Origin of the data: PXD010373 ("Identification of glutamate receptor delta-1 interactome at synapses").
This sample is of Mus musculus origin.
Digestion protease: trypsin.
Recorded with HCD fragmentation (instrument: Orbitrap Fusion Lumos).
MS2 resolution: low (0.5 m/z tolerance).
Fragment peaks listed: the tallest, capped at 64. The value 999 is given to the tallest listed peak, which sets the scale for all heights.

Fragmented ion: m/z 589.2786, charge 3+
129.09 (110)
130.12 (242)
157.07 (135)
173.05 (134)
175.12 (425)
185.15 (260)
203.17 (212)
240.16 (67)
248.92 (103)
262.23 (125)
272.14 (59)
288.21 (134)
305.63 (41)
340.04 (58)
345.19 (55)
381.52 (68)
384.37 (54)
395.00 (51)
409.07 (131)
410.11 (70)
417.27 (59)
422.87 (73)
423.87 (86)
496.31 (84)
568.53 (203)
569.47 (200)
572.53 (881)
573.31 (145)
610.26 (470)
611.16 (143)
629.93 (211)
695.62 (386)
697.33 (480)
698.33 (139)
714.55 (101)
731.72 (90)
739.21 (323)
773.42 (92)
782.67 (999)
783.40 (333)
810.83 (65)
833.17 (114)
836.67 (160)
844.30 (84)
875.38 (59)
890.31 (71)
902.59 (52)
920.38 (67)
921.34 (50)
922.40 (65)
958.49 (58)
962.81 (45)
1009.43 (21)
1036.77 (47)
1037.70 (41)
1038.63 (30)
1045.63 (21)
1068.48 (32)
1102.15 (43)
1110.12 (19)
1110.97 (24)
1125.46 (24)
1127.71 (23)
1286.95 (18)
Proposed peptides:
- TTSSMDPNDMLREIR - very high, 99%
PTMs: none | Molecular formula: C70H120N22O27S2 | Mass error: +0.3 ppm | From protein: Serine/threonine-protein kinase MARK1 (Mark1, Q8VHJ5) | Residues: 708-722 | Protein's organism: Mus musculus
Fragment assignments: y1 at 175.12, y2 at 288.21, y3 at 417.27, y9(2+) at 572.53, y10(2+) at 629.93, y11(2+) at 695.62, y12(2+) at 739.21, y13(2+) at 782.67, y14(2+) at 833.17, b2 at 203.17, y1-H2O at 157.07, y13-H2O(2+) at 773.42, b2-H2O at 185.15, b3-H2O at 272.14, a3 at 262.23